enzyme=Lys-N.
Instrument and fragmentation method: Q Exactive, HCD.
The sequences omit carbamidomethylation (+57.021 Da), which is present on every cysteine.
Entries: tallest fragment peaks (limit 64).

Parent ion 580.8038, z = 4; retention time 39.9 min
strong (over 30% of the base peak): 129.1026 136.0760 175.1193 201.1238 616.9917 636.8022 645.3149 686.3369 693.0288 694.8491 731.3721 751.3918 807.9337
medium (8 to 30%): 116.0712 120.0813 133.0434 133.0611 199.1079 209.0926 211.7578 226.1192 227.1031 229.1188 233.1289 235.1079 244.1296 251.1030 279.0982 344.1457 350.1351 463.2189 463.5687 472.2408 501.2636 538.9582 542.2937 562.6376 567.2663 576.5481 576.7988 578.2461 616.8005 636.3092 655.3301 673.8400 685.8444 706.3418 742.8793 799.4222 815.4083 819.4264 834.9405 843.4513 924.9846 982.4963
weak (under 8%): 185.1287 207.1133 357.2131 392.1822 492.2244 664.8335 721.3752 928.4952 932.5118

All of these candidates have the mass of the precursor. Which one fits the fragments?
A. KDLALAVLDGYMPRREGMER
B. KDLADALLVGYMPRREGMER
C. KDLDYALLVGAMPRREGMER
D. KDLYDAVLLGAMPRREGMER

C
Count of matched b and y ions: 8 for A, 8 for B, 24 for C and 15 for D.

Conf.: 0.99
Fragment annotation: y1 +R at 175.1193, y4 +GME at 492.2244, y10²⁺ at 616.8005, y11²⁺ +G at 645.3149, y12²⁺ +V at 694.8491, y12³⁺ at 463.5687, y13²⁺ +L at 751.3918, y13³⁺ at 501.2636, y14²⁺ +L at 807.9337, y14³⁺ at 538.9582, y15²⁺ +A at 843.4513, y15³⁺ at 562.6376, y16²⁺ +Y at 924.9846, y16³⁺ at 616.9917, y17²⁺ +D at 982.4963, y17³⁺ at 655.3301, y18³⁺ +L at 693.0288, y19³⁺ +D at 731.3721, b2 +KD at 244.1296, b3 +L at 357.2131, b4 +D at 472.2408, b6 +YA at 706.3418, b7 +L at 819.4264, b8 +L at 932.5118, y11-H2O²⁺ at 636.3092, y11-NH3²⁺ at 636.8022, y12-NH3²⁺ at 686.3369, y13-NH3²⁺ at 742.8793, y14-NH3²⁺ at 799.4222, y15-NH3²⁺ at 834.9405, b2-H2O at 226.1192, b2-NH3 at 227.1031, precursor-NH3⁴⁺ at 576.5481, AL internal at 185.1287, DL-CO internal at 201.1238, YA-CO internal at 207.1133, DL internal at 229.1188, YA internal at 235.1079, DY-CO internal at 251.1030, DY internal at 279.0982, DLD internal at 344.1457, DYA internal at 350.1351, LDY internal at 392.1822, LDYA internal at 463.2189, Imm-Y at 136.0760, precursor-NH3⁴⁺ M+1 at 576.7988